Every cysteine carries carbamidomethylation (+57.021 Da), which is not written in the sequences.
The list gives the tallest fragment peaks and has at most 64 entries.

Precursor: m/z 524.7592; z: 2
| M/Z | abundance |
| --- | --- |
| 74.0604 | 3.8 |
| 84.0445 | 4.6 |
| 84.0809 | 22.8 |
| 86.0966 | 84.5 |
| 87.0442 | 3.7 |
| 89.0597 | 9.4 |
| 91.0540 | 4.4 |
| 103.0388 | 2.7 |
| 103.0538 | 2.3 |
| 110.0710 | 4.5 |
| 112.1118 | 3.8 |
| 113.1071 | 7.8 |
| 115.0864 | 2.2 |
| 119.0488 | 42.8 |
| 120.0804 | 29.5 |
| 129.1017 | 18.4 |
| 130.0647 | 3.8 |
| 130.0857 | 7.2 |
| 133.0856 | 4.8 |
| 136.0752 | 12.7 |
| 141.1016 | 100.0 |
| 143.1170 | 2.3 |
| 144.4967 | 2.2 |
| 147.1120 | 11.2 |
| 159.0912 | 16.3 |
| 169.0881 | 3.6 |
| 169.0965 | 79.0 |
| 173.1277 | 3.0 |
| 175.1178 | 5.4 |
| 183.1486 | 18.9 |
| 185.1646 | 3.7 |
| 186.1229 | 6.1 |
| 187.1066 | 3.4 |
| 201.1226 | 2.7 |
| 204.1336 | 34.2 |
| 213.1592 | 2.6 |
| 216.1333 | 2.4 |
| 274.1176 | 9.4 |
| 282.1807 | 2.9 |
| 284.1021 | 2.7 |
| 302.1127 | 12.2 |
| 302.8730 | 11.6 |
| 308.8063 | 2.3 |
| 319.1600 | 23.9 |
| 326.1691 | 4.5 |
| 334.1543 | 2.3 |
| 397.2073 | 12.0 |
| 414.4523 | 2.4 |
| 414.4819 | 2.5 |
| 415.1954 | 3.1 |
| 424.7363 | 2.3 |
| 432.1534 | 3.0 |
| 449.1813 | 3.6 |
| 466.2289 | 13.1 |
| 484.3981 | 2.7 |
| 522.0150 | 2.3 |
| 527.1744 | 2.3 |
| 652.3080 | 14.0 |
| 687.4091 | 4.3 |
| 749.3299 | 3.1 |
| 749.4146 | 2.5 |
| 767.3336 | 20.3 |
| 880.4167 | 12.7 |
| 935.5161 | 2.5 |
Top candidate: [+26.0157]-AAIDWFDGK
Conf.: high
Modifications: an acetaldehyde adduct on the N-terminus; Precursor error: +1.2 ppm; Backbone bonds with an ion: 7 of 8; Residues the ladder does not order: A1-A2
Peak labels:
mz,ion
147.11,y1 +K
204.13,y2 +G
319.16,y3 +D
466.23,y4 +F
652.31,y5 +W
767.33,y6 +D
880.42,y7 +I
169.10,b2 +[+26.0157]-AA
282.18,b3 +I
397.21,b4 +D
129.10,y1-H2O
130.09,y1-NH3
186.12,y2-H2O
187.11,y2-NH3
749.33,y6-H2O
141.10,a2
274.12,internal DW-CO
302.11,internal DW
334.15,internal WF
415.20,internal IDW
449.18,internal DWF
84.08,immonium K-NH3
86.10,immonium L/I
120.08,immonium F
159.09,immonium W

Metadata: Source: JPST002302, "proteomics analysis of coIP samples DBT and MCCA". The sample comes from Mus musculus. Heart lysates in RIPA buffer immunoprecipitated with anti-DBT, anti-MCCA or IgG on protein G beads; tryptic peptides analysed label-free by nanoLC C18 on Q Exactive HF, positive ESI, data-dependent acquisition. Sample details: genotype: wild type; treatment: IgG control pull-down. The proteins underwent trypsin digestion. Which fragmentation method? HCD.